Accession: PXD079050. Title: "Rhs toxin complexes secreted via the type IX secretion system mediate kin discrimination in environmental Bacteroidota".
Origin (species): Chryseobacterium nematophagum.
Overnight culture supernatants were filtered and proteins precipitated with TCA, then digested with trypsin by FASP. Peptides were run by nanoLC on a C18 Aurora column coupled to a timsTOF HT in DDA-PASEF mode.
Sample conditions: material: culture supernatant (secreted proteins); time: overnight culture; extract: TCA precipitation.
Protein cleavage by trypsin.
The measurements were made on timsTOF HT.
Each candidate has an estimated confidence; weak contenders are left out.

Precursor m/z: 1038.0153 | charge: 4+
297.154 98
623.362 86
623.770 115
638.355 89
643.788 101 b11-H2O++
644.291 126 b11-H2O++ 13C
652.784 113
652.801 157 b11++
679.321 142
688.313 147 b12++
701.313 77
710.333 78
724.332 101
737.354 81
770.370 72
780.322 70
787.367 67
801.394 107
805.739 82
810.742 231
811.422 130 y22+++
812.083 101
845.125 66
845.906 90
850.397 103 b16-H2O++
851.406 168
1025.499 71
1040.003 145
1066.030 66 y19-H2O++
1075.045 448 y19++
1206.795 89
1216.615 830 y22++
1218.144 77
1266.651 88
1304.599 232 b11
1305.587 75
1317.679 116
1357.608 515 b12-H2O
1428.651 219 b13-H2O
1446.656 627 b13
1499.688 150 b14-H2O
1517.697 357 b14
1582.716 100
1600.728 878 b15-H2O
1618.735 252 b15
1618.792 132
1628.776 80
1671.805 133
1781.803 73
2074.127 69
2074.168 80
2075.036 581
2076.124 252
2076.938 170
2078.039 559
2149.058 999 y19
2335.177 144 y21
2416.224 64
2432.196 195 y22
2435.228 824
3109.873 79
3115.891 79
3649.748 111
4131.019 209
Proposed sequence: SIFEEHFPSETAAATVPSVPSVAC[Carbamidomethyl]STPIALEWDEAFKK
Assignment confidence: 60%
Other candidates: none
Observed mass: 4148.032 Da